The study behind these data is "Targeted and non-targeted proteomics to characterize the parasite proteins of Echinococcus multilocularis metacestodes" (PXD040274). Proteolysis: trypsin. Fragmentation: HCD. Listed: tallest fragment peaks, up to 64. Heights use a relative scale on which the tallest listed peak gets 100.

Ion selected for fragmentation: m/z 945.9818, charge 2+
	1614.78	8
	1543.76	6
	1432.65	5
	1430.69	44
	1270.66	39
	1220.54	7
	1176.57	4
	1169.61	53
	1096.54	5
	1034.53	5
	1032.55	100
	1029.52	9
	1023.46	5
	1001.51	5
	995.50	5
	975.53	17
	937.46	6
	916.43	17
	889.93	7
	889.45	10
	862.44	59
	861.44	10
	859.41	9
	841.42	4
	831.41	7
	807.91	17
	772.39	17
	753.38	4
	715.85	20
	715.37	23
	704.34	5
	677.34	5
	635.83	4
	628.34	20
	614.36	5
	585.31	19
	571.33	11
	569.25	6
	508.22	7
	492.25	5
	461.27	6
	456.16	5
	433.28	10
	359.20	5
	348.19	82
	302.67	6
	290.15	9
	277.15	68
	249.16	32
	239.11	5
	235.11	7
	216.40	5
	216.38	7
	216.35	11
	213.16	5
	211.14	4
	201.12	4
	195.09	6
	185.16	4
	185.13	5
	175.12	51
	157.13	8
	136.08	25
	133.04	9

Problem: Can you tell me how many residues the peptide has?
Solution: 17 residues long.

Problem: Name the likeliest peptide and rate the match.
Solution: {"IYAIC(cam)THGIFSGPAIDR": "99%"}

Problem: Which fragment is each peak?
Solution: 133.04 is imm(C(cam)), 136.08 is imm(Y), 157.13 is internal-AI-CO, 175.12 is y1, 185.13 is internal-AI, 195.09 is internal-HG, 235.11 is internal-YA, 239.11 is internal-TH, 249.16 is a2, 277.15 is b2, 290.15 is y2, 348.19 is b3, 433.28 is a4, 456.16 is internal-C(cam)THG, 461.27 is b4, 508.22 is internal-YAIC(cam), 585.31 is y11^2, 628.34 is y6, 635.83 is y12^2, 704.34 is b6-H2O, 715.37 is y7, 715.85 is y13^2, 772.39 is y14^2, 807.91 is y15^2, 859.41 is b7, 862.44 is y8, 916.43 is b8, 937.46 is prec-NH3^2, 975.53 is y9, 1029.52 is b9, 1032.55 is y10, 1169.61 is y11, 1270.66 is y12, 1430.69 is y13, 1543.76 is y14

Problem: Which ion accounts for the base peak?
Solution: Ion y10 is the peak at m/z 1032.55: the last 10 residues (GIFSGPAIDR), charge 1+.

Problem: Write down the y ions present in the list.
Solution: y1, y2, y6, y7, y8, y9, y10, y11, y12, y13, y14 and y15.